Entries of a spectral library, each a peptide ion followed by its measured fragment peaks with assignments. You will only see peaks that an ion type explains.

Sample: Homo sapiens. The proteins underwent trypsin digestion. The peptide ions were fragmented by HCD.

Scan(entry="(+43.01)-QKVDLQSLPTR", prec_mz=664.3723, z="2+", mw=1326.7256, x=np.array([101.072, 112.087, 144.077, 172.071, 175.119, 283.140, 300.166, 356.192, 373.219, 382.208, 399.235, 486.304, 497.234, 573.335, 578.839, 701.395, 814.477, 929.505, 1028.575, 1156.667]), abundance=np.array([22, 17, 19, 52, 46, 22, 11, 26, 49, 10, 11, 15, 9, 43, 28, 45, 61, 100, 64, 16]), label=["immonium Q", "immonium R-NH3", "a1", "b1", "y1", "b2-NH3", "b2", "y3-NH3", "y3", "b3-NH3", "b3", "y4", "b4-NH3", "y5", "y10(2+)", "y6", "y7", "y8", "y9", "y10"])
Confidence: 99%